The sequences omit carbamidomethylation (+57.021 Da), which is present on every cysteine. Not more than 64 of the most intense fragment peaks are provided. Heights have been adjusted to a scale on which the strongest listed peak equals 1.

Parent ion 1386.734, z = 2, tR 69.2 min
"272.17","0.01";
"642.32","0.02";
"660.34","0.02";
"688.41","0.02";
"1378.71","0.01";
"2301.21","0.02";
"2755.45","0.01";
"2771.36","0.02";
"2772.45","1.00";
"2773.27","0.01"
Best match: IGMGITSPDPSAILDLTSTVDGFLVPR 0.60
Peak identities: 272.17 is y2 +PR; 688.41 is y6; 2301.21 is y22; 660.34 is b7; 642.32 is b7-H2O; 2772.45 is prec

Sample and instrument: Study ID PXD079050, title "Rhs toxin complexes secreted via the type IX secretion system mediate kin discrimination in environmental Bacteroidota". Source organism: Chryseobacterium nematophagum. Conditions of this sample: material: culture supernatant (secreted proteins); genotype: wild type; time: overnight culture; extract: TCA precipitation. Proteolysis was carried out with trypsin. The mass spectrometer was timsTOF HT.